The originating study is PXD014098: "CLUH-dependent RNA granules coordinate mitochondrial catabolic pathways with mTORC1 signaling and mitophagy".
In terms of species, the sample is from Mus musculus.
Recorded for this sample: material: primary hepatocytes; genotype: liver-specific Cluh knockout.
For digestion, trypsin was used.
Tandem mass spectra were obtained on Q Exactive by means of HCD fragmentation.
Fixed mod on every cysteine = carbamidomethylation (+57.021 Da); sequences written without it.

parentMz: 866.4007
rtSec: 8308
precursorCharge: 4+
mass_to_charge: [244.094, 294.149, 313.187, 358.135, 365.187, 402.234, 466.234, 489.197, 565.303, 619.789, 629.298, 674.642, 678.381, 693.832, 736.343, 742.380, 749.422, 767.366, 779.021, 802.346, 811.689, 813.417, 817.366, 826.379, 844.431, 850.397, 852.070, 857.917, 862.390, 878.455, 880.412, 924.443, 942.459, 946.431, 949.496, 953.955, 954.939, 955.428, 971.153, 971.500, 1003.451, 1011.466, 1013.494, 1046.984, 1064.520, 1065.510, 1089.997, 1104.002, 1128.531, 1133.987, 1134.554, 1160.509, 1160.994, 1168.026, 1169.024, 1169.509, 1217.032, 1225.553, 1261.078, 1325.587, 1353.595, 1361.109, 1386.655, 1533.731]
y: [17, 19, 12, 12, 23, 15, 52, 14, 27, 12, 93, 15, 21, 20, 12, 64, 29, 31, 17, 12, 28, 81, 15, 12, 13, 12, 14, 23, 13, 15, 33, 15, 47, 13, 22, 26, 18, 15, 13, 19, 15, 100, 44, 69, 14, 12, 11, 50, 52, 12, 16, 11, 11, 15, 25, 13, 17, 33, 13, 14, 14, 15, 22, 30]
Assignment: IAQGAMYRGSVHDFPEFDANQDAEALYTAM(ox)K
Assignment confidence: 99%
Also possible: none in contention
Share of listed intensity explained: 78% | Backbone bonds with an ion: 17 of 30 | Observed mass: 3461.574 Da | Order taken from the database: I1-Q3, G4-D13, P15-E16, M30-K31
Identified fragments: 1011.466 b18++; 629.298 y5; 813.417 y7; 1046.984 b19++; 742.380 y6; 1128.531 y10; 466.234 y4; 1104.002 b20++; 942.459 y8; 1013.494 y9; 1225.553 b22++; 880.412 b16++; 767.366 b14++; 1533.731 b14; 749.422 y7-CH4SO; 953.955 b17++; 365.187 y3; 1386.655 b13; 949.496 y9-CH4SO; 678.381 y6-CH4SO; 693.832 b13++; 294.149 y2; 1217.032 b22-NH3++; 244.094 internal QD; 779.021 b21+++; 878.455 y8-CH4SO; 674.642 b18+++; 1168.026 b21++; 924.443 y8-H2O; 402.234 y4-CH4SO; 1361.109 b25++; 817.366 b22+++; 489.197 internal DFPE; 1325.587 b24++; 1064.520 y10-CH4SO; 1353.595 y12-NH3; 1261.078 b23++; 736.343 b20+++; 619.789 y11-H2O++; 358.135 internal NQD; 850.397 parent-CH4SO++++; 313.187 b3